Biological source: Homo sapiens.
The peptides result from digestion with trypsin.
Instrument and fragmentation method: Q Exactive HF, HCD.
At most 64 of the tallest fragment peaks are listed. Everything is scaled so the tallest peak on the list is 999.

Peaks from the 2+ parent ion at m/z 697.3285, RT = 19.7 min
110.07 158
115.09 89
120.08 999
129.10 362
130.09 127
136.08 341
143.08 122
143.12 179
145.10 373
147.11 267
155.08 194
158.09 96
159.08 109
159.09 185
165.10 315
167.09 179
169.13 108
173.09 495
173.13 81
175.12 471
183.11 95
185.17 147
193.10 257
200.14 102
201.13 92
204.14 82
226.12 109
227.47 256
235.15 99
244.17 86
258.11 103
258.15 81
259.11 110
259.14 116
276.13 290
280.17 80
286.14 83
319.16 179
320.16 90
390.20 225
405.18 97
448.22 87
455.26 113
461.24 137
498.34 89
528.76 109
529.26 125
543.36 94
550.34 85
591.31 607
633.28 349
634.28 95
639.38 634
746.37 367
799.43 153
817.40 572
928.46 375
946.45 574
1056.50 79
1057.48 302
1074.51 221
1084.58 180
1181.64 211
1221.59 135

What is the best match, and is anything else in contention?
TAFQEALD[+57.0215]AAGDK
Conf.: probable, 90%

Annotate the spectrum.
120.08 is imm. F, 946.45 is y9, 817.40 is y8, 173.09 is b2, 145.10 is a2, 746.37 is y7, 129.10 is y1-H2O, 633.28 is y6, 1057.48 is b10-H2O, 276.13 is int FQ, 147.11 is y1, 390.20 is y4, 1074.51 is y10, 155.08 is b2-H2O, 319.16 is y3, 461.24 is y5, 1221.59 is y11, 130.09 is y1-NH3, 529.26 is y10-H2O²⁺ M+1, 143.08 is int AA, 528.76 is y10-H2O²⁺, 258.11 is int QE, 405.18 is int FQE, 320.16 is b3, 115.09 is int AA-CO, 448.22 is b4, 286.14 is int LD[+57.0215], 258.15 is int LD[+57.0215]-CO, 1056.50 is y10-H2O

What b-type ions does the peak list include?
b2, b3 and b4.

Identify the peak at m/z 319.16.
For m/z 319.16, the assignment is y3: the last 3 residues (GDK), charge 1+.

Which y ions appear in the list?
y1, y3, y4, y5, y6, y7, y8, y9, y10 and y11.